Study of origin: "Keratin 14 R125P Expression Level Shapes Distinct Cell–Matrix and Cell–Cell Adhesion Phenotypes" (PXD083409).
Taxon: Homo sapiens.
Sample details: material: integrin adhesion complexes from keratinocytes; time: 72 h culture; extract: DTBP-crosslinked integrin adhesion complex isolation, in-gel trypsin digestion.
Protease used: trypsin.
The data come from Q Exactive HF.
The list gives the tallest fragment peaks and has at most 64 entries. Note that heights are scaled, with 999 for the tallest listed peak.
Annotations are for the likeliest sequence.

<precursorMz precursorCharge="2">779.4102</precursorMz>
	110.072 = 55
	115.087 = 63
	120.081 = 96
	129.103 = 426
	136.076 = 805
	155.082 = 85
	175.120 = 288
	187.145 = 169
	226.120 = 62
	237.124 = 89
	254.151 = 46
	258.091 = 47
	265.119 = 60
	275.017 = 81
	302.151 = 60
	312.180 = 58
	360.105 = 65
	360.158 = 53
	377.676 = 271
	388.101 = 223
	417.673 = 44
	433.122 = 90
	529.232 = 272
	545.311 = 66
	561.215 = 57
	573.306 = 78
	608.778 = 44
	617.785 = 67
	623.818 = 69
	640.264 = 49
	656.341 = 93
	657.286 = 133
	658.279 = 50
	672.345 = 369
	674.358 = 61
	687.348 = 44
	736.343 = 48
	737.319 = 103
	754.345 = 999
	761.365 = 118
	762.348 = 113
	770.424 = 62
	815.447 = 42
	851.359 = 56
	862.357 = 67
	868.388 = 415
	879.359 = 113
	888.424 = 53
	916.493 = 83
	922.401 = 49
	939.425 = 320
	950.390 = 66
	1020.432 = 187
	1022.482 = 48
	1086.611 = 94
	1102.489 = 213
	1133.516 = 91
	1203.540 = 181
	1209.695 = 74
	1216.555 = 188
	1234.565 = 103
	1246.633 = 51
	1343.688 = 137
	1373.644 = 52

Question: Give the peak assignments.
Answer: 175.120 y1 +R; 687.348 y5; 815.447 y6 +K; 916.493 y7 +T; 1086.611 y9 +GL; 1246.633 y10 +C[+57.0215]; 623.818 y10^2; 1343.688 y11 +P; 672.345 y11^2; 187.145 a2; 120.081 Imm-F; 136.076 Imm-Y

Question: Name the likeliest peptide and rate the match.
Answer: TLPC[+57.0215]GLTKTYTFR
Certainty: firm, 99%
Competing matches: none close